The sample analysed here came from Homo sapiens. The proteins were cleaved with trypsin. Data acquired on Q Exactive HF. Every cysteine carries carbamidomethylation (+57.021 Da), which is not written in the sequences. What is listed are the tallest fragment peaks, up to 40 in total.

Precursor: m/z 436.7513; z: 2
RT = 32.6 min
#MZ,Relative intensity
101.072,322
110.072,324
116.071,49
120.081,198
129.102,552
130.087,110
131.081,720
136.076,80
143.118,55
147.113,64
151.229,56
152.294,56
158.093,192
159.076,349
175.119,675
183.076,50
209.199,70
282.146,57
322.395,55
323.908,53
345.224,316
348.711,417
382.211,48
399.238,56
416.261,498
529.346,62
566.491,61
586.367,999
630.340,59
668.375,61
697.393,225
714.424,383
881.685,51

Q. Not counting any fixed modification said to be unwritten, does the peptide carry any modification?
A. The answer is no.

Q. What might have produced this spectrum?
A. SAQGLAGLR
Est. probability: 99%

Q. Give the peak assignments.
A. 101.07 imm. Q | 131.08 a2 | 158.09 y1-NH3 | 159.08 b2 | 175.12 y1 | 345.22 y3 | 399.24 y4-NH3 | 416.26 y4 | 529.35 y5 | 586.37 y6 | 697.39 y7-NH3 | 714.42 y7

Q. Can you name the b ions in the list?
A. b2.